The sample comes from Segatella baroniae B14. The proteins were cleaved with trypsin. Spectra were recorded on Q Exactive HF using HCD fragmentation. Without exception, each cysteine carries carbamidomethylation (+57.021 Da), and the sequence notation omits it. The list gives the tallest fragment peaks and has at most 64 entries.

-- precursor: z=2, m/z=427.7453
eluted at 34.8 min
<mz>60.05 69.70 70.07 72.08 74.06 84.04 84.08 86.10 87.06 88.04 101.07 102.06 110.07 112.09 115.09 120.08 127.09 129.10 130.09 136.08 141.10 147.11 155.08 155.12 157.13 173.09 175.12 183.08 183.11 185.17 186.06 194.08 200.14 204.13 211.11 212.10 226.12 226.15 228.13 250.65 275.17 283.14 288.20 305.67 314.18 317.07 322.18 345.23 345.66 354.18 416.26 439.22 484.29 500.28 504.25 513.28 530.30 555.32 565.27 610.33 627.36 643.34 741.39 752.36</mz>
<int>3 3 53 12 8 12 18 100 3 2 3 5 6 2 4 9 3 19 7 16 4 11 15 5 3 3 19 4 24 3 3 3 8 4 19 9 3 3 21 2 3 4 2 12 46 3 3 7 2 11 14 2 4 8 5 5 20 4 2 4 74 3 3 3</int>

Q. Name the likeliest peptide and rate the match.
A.
  LNPNAGLR (almost certain, 99%)

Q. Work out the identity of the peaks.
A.
| m/z | ion |
|---|---|
| 70.07 | Imm-P |
| 86.10 | Imm-L/I |
| 87.06 | Imm-N |
| 112.09 | Imm-R-NH3 |
| 175.12 | y1 |
| 200.14 | a2 |
| 211.11 | b2-NH3 |
| 212.10 | int NP |
| 228.13 | b2 |
| 283.14 | int PNA |
| 288.20 | y2 |
| 305.67 | y6-NH3²⁺ |
| 314.18 | y6²⁺ |
| 345.23 | y3 |
| 416.26 | y4 |
| 513.28 | y5-NH3 |
| 530.30 | y5 |
| 610.33 | y6-NH3 |
| 627.36 | y6 |

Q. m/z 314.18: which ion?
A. Peak at m/z 314.18, assigned y6²⁺: the last 6 residues (PNAGLR), charge 2+.

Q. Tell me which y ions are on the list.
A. y1, y2, y3, y4, y5 and y6.